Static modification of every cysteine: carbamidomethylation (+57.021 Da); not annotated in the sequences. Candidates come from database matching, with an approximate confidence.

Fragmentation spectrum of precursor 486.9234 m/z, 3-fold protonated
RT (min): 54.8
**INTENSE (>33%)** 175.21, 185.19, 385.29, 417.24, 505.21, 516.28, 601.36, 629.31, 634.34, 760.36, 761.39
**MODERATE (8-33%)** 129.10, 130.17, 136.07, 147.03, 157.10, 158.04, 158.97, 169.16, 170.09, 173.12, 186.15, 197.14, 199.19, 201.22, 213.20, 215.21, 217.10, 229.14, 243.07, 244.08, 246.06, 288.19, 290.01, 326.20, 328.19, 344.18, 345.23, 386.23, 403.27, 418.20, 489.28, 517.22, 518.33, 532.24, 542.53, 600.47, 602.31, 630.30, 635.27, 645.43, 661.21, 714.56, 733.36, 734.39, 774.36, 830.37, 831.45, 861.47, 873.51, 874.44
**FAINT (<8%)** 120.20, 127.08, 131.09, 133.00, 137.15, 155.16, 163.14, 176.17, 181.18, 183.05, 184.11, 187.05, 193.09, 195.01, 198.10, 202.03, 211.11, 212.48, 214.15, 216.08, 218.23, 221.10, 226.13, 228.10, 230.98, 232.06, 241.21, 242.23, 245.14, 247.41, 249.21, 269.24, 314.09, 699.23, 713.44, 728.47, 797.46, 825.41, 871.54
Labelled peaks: 175.21: y1 +R | 246.06: y2 +A | 345.23: y3 +V | 505.21: y4 +C | 634.34: y5 +E | 733.36: y6 +V | 830.37: y7 +P | 385.29: b3 +RLD | 516.28: b4 +M | 629.31: b5 +L | 825.41: b7 +PV | 157.10: y1-H2O | 229.14: y2-NH3 | 328.19: y3-NH3 | 129.10: a1 | 242.23: a2 | 386.23: b3 iso1 | 517.22: b4 iso1 | 630.30: b5 iso1 | 635.27: y5 iso1 | 734.39: y6 iso1 | 831.45: y7 iso1
Proposed peptide: RLDMLPVECVAR
ID confidence: 99%
Close rivals: none close
Molecular formula: C61H107N19O18S2; Calculated monoisotopic mass: 1457.7483 Da; Error: +0.1 ppm; Matched intensity: 41%; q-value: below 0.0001; Protein match: Phosphoribosylaminoimidazole-succinocarboxamide synthase (purC, A0R4I0); Location: 96-107; Species: Mycolicibacterium smegmatis

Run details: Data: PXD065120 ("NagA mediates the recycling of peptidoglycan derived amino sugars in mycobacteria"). This one is from Mycolicibacterium smegmatis. Cells grown in 7H9 to OD600 0.8, lysed by lysozyme, bead-beating and sonication; proteins run briefly on SDS-PAGE, in-gel trypsin digestion; nanoLC on Orbitrap Fusion, HCD, label-free. Sample details: material: whole cells; medium: Middlebrook 7H9; time: mid-exponential phase (OD600 0.8); genotype: nagA deletion mutant. Digestion enzyme: trypsin. Acquisition was done on Orbitrap Fusion. Expect fragment mass errors of up to 0.5 m/z.